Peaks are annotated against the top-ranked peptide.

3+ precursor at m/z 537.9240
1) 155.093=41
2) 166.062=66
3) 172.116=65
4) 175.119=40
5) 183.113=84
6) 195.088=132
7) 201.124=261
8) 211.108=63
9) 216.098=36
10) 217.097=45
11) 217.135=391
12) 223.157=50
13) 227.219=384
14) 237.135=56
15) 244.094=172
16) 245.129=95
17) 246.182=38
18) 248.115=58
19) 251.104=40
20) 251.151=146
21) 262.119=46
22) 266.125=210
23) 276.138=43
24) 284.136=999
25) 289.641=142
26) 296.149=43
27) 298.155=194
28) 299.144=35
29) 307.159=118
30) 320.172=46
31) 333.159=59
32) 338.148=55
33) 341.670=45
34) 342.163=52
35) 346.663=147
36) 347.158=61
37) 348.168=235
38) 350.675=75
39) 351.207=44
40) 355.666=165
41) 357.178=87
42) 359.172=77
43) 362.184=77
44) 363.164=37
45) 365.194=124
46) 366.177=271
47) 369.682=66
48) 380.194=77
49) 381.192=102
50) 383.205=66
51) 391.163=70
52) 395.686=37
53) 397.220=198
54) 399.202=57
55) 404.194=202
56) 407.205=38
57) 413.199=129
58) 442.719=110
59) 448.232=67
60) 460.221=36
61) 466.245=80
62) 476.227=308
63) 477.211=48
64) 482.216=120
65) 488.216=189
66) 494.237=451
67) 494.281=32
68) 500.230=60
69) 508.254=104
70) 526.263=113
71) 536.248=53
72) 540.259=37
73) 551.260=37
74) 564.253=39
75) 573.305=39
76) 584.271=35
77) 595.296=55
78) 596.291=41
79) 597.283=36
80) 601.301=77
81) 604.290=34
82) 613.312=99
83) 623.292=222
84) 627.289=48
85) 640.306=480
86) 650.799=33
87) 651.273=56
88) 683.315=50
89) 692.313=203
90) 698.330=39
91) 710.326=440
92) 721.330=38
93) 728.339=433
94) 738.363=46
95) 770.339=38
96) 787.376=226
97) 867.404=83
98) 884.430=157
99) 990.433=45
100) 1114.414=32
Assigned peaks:
ion	m/z
y3	284.136
y4	397.220
y5	526.263
y6	640.306
y7	787.376
y8	884.430
y8++	442.719
b3	366.177
b4	494.237
b6	728.339
b7++	413.199
y3-H2O	266.125
y5-H2O	508.254
y8-NH3	867.404
y10-NH3++	551.260
y12-H2O++	683.315
b2-H2O	211.108
b3-H2O	348.168
b4-H2O	476.227
b4-NH3	477.211
b5-H2O	623.292
b6-H2O	710.326
b6-H2O++	355.666
b7-H2O++	404.194
a2	201.124
a4	466.245
int(HG)	195.088
int(NE-CO)	216.098
int(PF-CO)	217.135
int(IH-CO)	223.157
int(VH)	237.135
int(NE)	244.094
int(PF)	245.129
int(IH)	251.151
int(FN)	262.119
int(NEI)	357.178
int(PFN)	359.172
int(EIH-H2O)	362.184
int(QFS)	363.164
int(VHQ)	365.194
int(EIH)	380.194
int(FNE)	391.163
int(QFSP)	460.221
int(PFNE)	488.216
int(HQFS)	500.230
int(PFNEI)	601.301
int(PFNEIH)	738.363
Possible identities:
- EVHQFSPFNEIHGA | 0.99
Mods: none
Elemental formula: C73H102N20O22
Intensity explained: 69%
Cleavages seen: 8 of 13
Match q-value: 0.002
From protein: Vitellogenin 2 (vtg2, Q1MTC4)
Position in protein: 240-253
Organism: Danio rerio
Termini: one end was not made by the enzyme
Order not fixed by the main ion series: E1-H3, F5-S6, H12-A14

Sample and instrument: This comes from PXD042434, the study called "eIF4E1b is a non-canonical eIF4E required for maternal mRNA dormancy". The sample originates from Danio rerio. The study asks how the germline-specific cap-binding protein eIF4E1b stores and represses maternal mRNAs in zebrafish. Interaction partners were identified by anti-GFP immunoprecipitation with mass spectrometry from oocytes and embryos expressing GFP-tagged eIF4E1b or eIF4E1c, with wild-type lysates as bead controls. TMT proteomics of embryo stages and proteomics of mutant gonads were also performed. The digesting enzyme was trypsin. Fragmentation mode: HCD.